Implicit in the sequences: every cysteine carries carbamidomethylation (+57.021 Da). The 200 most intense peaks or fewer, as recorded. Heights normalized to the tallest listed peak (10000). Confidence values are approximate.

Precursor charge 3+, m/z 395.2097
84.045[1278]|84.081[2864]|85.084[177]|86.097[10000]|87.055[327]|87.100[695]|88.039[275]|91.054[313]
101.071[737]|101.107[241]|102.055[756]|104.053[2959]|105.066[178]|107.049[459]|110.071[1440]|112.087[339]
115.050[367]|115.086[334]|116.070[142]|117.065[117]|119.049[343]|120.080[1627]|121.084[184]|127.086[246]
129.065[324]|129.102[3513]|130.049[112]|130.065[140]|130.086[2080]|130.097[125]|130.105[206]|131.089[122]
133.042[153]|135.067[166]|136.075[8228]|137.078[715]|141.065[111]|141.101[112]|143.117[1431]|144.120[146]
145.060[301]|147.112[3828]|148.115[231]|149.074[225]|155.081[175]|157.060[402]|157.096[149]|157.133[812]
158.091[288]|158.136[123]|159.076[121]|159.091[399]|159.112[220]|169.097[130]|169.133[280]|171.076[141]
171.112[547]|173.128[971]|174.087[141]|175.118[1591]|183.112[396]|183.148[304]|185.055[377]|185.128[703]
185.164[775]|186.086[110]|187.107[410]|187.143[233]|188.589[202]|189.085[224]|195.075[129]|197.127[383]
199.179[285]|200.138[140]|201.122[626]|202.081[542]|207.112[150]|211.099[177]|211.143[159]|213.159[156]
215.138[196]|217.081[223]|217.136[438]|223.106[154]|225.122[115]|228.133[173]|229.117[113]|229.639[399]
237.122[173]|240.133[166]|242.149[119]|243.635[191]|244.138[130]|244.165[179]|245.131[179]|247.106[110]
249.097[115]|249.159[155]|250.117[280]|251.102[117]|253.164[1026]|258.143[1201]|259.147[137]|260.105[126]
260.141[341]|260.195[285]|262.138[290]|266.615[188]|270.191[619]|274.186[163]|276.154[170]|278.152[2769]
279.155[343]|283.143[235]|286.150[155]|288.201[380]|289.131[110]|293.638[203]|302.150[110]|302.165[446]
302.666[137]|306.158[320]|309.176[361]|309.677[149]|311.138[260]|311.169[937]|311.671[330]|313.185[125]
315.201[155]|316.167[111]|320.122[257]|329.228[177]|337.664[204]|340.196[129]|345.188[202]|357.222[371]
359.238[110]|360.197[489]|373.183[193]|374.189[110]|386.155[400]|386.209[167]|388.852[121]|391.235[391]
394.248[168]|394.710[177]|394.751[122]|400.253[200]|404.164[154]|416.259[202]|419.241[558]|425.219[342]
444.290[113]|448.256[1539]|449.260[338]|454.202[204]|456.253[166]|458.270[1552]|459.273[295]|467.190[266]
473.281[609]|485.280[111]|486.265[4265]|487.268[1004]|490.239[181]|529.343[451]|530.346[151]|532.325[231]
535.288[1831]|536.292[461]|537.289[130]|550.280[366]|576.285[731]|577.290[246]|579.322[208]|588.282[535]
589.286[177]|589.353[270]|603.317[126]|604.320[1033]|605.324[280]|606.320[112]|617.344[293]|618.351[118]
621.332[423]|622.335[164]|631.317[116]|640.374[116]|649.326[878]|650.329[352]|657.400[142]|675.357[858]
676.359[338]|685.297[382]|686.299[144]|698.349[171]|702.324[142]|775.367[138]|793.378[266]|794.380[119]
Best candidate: LRSEYSGLMK
Reliability: secure, 99%
Competing matches: none found
Calculated mass: 1182.6067 Da | Bonds covered: 8 of 9 | Protein: Kinectin 1 (KTN1, A0A671USX8) | Location: 491-500
Identified fragments: 147.112 [y(1)], 278.152 [y(2)], 391.235 [y(3)], 448.256 [y(4)], 535.288 [y(5)], 698.349 [y(6)], 270.191 [b(2)], 357.222 [b(3)], 486.265 [b(4)], 243.635 [b(4)²⁺], 649.326 [b(5)], 793.378 [b(7)], 129.102 [y(1)-H2O], 130.086 [y(1)-NH3], 260.141 [y(2)-H2O], 253.164 [b(2)-NH3], 127.086 [b(2)-NH3²⁺], 340.196 [b(3)-NH3], 631.317 [b(5)-H2O], 775.367 [b(7)-H2O], 329.228 [a(3)], 458.270 [a(4)], 621.332 [a(5)], 117.065 [int. SG-CO], 143.117 [int. GL-CO], 145.060 [int. SG], 171.112 [int. GL], 189.085 [int. SE-CO], 217.081 [int. SE], 217.136 [int. LM-CO], 223.106 [int. YS-CO], 240.133 [int. SGL-H2O], 244.138 [int. RS], 245.131 [int. LM], 251.102 [int. YS], 258.143 [int. SGL], 302.150 [int. GLM], 373.183 [int. RSE], 84.045 [imm. E-H2O], 84.081 [imm. K-NH3], 86.097 [imm. L/I], 101.107 [imm. K], 102.055 [imm. E], 104.053 [imm. M], 112.087 [imm. R-NH3], 136.075 [imm. Y], 85.084 [imm. K-NH3 isotope], 87.100 [imm. L/I isotope], 131.089 [y(1)-NH3 isotope], 137.078 [imm. Y isotope], 144.120 [int. GL-CO isotope], 148.115 [y(1) isotope], 259.147 [int. SGL isotope], 279.155 [y(2) isotope], 449.260 [y(4) isotope], 459.273 [a(4) isotope], 487.268 [b(4) isotope], 536.292 [y(5) isotope], 622.335 [a(5) isotope], 650.329 [b(5) isotope], 794.380 [b(7) isotope]

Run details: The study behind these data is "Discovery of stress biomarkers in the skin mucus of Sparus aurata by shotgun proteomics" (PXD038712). This one is from Sparus aurata. Experimental condition: material: skin mucus; treatment: hypoxia. Enzyme used for proteolysis: trypsin. Note that the instrument was Q Exactive.